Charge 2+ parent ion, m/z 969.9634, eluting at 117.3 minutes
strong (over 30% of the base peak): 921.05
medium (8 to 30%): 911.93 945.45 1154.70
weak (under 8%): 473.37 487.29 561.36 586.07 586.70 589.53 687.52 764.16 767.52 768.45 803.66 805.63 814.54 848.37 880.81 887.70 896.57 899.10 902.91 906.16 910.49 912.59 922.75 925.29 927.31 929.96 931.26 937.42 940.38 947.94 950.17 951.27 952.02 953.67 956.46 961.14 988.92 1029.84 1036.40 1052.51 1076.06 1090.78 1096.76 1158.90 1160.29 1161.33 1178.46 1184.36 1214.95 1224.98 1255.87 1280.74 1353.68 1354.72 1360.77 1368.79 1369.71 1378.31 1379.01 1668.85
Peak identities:
561.36 y5
887.70 y9
1154.70 y12 +PGL
1255.87 y13 +T
1368.79 y14 +L
1052.51 b8
1379.01 b12
473.37 b3-H3PO4
586.70 b4-H3PO4
687.52 b5-H3PO4
767.52 b5-H2O
1280.74 b12-H3PO4
921.05 prec-H3PO4^2
961.14 prec-H2O^2
768.45 b5-H2O 13C
1369.71 y14 13C
Ranking: {"[+229.1629]-S[+79.9663]SSLTPGLGGPDSMAPR": "very low, 30%", "[+229.1629]-SSS[+79.9663]LTPGLGGPDSMAPR": "very low, 30%", "[+229.1629]-SS[+79.9663]SLTPGLGGPDSMAPR": "very low, 25%"}
Too few site-determining ions to place the modification firmly.

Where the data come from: Derived from Mus musculus. The sample: material: striatum; treatment: L-DOPA; extract: phosphopeptide enrichment (Fe-NTA). The protease used was trypsin. Fragmentation by CID; spectra measured on Orbitrap Fusion. Low-resolution MS/MS; allow 0.5 m/z on fragment masses.